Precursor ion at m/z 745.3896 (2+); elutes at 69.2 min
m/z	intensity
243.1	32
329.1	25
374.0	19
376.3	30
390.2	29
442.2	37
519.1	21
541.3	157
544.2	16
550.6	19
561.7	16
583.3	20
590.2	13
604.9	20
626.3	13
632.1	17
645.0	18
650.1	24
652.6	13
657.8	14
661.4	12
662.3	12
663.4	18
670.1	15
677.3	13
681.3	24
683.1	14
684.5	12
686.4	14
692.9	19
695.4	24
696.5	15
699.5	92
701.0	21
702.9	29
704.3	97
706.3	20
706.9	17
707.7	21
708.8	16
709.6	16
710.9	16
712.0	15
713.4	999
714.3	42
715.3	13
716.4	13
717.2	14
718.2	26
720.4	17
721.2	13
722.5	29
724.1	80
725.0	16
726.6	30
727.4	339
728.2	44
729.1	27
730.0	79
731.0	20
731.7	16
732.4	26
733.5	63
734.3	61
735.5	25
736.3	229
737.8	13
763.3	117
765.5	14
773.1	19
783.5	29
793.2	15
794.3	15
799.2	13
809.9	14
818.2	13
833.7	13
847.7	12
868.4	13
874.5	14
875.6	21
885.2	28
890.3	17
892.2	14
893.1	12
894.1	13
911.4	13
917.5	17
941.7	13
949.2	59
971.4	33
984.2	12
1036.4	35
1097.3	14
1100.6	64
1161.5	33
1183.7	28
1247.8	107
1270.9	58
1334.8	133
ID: [TMT6plex]-VLVWPM[Oxidation]EFSH [0.95]
Modified residues: a TMT 6/10/11-plex tag on the N-terminus and oxidation on M6; Molecular formula: C68[13C]4H105N14[15N]O17S; Error: +0.6 ppm; Backbone bonds with an ion: 8 of 9; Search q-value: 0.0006; Measured neutral mass: 1488.765 Da; Order not fixed by the main ion series: P5-M6
Peak assignments: {"727.4": "b4", "736.3": "parent-H2O(2+)", "541.3": "b3", "1334.8": "b9", "763.3": "y6", "1247.8": "b8", "699.5": "a4", "1100.6": "b7", "949.2": "y7", "728.2": "b4 13C", "442.2": "b2", "971.4": "b6", "1161.5": "y9", "243.1": "y2", "390.2": "y3", "329.1": "b1", "519.1": "y4"}

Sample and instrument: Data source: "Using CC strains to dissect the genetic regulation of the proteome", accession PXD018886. The biological source of the sample is Mus musculus. Sample details: material: liver; strain: Collaborative Cross inbred strains (mixed); mixed: 10 Collaborative Cross mice of both sexes plus pooled reference channel. Protease for the digest: trypsin. These are CID spectra acquired on Orbitrap Fusion Lumos. MS2 resolution: low (0.5 m/z tolerance).